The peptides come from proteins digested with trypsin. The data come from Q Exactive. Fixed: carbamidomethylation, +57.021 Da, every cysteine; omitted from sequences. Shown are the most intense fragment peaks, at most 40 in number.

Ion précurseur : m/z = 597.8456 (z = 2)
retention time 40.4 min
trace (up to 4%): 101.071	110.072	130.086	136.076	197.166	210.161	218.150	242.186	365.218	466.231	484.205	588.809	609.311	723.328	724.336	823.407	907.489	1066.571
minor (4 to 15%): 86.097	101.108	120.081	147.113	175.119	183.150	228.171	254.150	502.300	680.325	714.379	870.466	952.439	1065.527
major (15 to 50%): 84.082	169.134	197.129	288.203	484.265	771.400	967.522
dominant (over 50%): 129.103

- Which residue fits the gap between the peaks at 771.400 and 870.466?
  Taking the difference yields 99.066, in agreement with valine (V), residue mass 99.068.

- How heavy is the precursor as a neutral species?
  Take the m/z, subtract 1.00728, multiply what remains by 2, and you get 1193.677 Da.

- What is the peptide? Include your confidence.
  KVPVGPDVDLR
Conf.: very high

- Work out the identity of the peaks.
  imm K-NH3 = 84.082, imm L/I = 86.097, a1 = 101.108, int VP-CO = 169.134, y1 = 175.119, int VP = 197.129, b2-H2O = 210.161, b2 = 228.171, int PVG = 254.150, y2 = 288.203, int PVGPD = 466.231, y9++ = 484.265, y4 = 502.300, y6 = 714.379, y7 = 771.400, y8 = 870.466, b9 = 907.489, y9 = 967.522

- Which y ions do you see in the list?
  y1, y2, y4, y6, y7, y8 and y9.

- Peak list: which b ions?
  b2 and b9.

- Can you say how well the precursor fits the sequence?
  That is an error of -0.1 ppm, since the calculated m/z is 597.8457.

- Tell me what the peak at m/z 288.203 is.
  The peak at m/z 288.203 belongs to y2, i.e. the last 2 residues (LR), charge 1+.